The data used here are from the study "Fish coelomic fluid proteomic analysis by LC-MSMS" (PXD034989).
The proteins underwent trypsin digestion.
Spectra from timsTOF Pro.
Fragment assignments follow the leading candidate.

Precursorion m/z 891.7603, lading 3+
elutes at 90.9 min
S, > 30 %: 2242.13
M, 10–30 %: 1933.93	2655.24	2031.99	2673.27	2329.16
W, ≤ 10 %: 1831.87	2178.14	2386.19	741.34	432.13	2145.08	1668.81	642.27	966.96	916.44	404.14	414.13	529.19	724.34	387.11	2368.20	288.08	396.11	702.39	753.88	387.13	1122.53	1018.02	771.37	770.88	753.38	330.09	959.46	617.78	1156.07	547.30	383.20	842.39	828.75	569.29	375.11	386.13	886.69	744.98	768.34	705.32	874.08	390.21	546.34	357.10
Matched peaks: 702.39 -> y7, 753.38 -> y14^2, 1668.81 -> y15 +Y, 1831.87 -> y16 +Y, 916.44 -> y16^2, 966.96 -> y17^2 +T, 2031.99 -> y18 +V, 2145.08 -> y19 +L, 2242.13 -> y20 +P, 2329.16 -> y21 +S, 2386.19 -> y22 +G, 288.08 -> b3 +GDD, 432.13 -> b5 +GS, 529.19 -> b6 +P, 642.27 -> b7 +L, 741.34 -> b8 +V, 842.39 -> b9 +T, 2178.14 -> y20-CH4SO, 1156.07 -> y21-H2O^2, 404.14 -> a5, 2673.27 -> precursor, 375.11 -> DDGS internal, 753.88 -> y14^2 M+1
Candidates:
  GDDGSPLVTYYGTTHFLM[Oxidation]GVVGWGK, very likely
Modified residues: oxidation on M18
Molecular formula: C122H177N29O37S
Calculated mass: 2672.2581 Da
Error: +0.4 ppm
Explained intensity: 75%
Bonds covered: 10 of 24